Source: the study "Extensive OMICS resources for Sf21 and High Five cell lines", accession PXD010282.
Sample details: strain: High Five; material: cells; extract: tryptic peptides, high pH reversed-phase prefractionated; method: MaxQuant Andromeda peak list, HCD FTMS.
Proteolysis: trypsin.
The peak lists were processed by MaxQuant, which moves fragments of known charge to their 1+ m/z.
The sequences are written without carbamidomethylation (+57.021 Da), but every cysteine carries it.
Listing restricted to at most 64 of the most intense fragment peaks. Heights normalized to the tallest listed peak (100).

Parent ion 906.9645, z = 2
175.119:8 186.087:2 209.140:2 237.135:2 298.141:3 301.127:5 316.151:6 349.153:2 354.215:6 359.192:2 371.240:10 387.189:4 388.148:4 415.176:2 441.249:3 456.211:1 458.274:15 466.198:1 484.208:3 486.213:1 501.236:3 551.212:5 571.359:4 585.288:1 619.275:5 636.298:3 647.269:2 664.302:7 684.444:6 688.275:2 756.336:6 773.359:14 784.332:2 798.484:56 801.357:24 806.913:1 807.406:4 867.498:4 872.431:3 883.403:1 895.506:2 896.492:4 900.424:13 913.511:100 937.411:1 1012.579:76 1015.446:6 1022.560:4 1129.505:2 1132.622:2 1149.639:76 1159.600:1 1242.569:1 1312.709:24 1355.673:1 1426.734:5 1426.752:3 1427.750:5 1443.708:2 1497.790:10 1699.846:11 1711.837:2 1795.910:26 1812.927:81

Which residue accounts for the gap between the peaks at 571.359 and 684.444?
A residue mass of 113.084, that of leucine or isoleucine (L/I), matches the observed gap of 113.085.

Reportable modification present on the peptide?
Yes, it carries deamidation on N9.

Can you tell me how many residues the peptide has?
It has 16 residues.

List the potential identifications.
LSDANYHVN[Deamidated]NLLSPVR
Estimated probability: 0.99

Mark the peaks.
ion	m/z
y8	913.511
parent	1812.927
y9	1012.579
y10	1149.639
y7	798.484
b7	801.357
y11	1312.709
y4	458.274
a7	773.359
b8	900.424
y15	1699.846
y13	1497.790
y3	371.240
y1	175.119
b6	664.302
y3-NH3	354.215
b3	316.151
y6	684.444
b9	1015.446
y12 isotope	1427.750
y5	571.359
b4	387.189
int. SDAN	388.148
y8-NH3	896.492
y4-NH3	441.249
b5	501.236
b3-H2O	298.141
b5-NH3	484.208
a6	636.298
y12	1426.752
a8	872.431
b10	1129.505
y10-NH3	1132.622
int. HV-CO	209.140
int. HV	237.135
a4	359.192
int. NYH	415.176
b7-NH3	784.332
y8-H2O	895.506
b6-NH3	647.269
int. ANY	349.153
int. AN	186.087
int. ANYH	486.213
b8-NH3	883.403
b12	1355.673
y14++	806.913
b11	1242.569